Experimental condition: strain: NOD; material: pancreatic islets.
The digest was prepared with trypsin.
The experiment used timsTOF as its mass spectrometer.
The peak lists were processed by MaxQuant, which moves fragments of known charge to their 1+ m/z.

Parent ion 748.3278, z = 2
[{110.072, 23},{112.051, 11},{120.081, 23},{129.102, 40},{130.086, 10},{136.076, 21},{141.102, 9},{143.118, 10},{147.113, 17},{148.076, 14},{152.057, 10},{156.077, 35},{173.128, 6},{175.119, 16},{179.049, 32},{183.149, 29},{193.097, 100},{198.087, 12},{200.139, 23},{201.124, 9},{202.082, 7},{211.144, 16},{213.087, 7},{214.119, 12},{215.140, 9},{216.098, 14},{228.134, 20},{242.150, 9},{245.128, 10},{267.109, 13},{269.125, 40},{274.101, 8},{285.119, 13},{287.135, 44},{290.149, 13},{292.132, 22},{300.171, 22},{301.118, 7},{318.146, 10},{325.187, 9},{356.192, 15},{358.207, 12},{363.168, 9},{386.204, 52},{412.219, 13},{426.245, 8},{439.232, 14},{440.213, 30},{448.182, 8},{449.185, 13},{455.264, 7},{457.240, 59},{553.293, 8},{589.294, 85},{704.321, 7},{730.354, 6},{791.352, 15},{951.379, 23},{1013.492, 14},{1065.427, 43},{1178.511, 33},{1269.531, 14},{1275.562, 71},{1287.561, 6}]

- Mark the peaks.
  immonium Y	136.076
y1	175.119
a1	193.097
y2-NH3	287.135
a2	290.149
b2	318.146
int PLN	325.187
y5	589.294
y6	704.321
y7	791.352
y8	951.379
y9	1065.427
y10	1178.511
y11	1275.562

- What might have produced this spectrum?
  [Carbamidomethyl]-YPLNC[Carbamidomethyl]SDPTSER (prob. 85%)

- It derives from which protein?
  Tyrosine-protein phosphatase non-receptor type 6 (Ptpn6, P29351), residues 98 to 109.

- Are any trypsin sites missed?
  Zero missed sites.